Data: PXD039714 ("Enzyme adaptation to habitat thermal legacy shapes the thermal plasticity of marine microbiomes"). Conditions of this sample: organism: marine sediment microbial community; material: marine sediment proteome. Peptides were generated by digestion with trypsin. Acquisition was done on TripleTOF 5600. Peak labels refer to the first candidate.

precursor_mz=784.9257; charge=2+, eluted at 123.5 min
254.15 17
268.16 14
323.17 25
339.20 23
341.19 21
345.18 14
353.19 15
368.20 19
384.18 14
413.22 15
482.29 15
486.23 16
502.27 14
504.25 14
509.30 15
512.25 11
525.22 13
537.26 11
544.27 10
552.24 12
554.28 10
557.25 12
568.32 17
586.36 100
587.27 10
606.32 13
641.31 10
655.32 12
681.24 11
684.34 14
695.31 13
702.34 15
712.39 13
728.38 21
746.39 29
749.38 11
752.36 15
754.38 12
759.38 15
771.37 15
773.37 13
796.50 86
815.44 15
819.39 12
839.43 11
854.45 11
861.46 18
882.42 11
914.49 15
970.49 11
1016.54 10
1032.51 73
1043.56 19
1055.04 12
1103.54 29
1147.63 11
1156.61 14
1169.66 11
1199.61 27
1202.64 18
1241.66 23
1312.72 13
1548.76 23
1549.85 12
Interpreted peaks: 1043.56 y9, 914.49 y8, 702.34 y6, 815.44 y7, 413.22 b4, 684.34 y6-H2O, 712.39 y13-NH3²⁺, 1312.72 y12
Peptide call: QQGVIEVLQNDVAR, probability 90%
Mods: none
Elemental formula: C66H113N21O23
Theoretical neutral mass: 1567.8318 Da
Matched intensity: 10%
Precursor neutral mass: 1567.837 Da